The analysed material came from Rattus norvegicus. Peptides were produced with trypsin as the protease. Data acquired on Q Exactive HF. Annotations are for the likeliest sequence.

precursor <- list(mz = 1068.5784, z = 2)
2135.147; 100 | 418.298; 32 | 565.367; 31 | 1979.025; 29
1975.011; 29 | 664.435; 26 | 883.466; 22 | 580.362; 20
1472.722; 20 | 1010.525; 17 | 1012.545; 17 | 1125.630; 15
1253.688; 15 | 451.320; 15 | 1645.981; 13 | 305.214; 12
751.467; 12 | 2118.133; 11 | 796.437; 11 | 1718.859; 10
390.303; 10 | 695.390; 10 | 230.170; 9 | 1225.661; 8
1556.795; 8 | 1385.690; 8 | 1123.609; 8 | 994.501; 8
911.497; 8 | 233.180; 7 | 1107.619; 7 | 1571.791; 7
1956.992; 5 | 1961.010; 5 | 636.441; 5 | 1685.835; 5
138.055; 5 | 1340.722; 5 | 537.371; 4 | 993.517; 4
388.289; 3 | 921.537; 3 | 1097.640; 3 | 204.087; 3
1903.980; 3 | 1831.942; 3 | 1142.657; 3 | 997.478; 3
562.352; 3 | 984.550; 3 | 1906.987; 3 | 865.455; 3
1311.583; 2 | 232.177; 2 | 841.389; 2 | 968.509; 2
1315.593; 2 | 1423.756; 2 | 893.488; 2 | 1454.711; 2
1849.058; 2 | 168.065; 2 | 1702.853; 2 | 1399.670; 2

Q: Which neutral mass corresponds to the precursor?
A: Taking the proton mass 1.00728 off the m/z and then multiplying by 2 gives 2135.142 Da.

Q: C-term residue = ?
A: That is lysine (K).

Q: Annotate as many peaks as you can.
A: 451.320 is y1; 580.362 is y2; 695.390 is y3; 796.437 is y4; 883.466 is y5; 1225.661 is y8; 1385.690 is y9; 1472.722 is y10; 1571.791 is y11; 1718.859 is y12; 418.298 is b1; 565.367 is b2; 664.435 is b3; 751.467 is b4; 911.497 is b5; 1012.545 is b6; 1125.630 is b7; 1253.688 is b8; 1340.722 is b9; 1556.795 is b11; 1685.835 is b12; 562.352 is y2-H2O; 865.455 is y5-H2O; 993.517 is y6-H2O; 994.501 is y6-NH3; 1454.711 is y10-H2O; 893.488 is b5-H2O; 1107.619 is b7-H2O; 1423.756 is b10-H2O; 390.303 is a1; 537.371 is a2; 636.441 is a3; 984.550 is a6; 1097.640 is a7; 305.214 is whole tag

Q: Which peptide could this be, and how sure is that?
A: {"(+304.21)-LFVSC(+57.02)TIQSTDEK(+304.21)": "almost certain"}

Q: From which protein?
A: Acyl-coenzyme A thioesterase THEM4 (Them4, Q566R0), residues 198 to 210.

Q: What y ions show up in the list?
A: y1, y2, y3, y4, y5, y8, y9, y10, y11 and y12.

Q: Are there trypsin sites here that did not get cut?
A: Missed cleavages: none.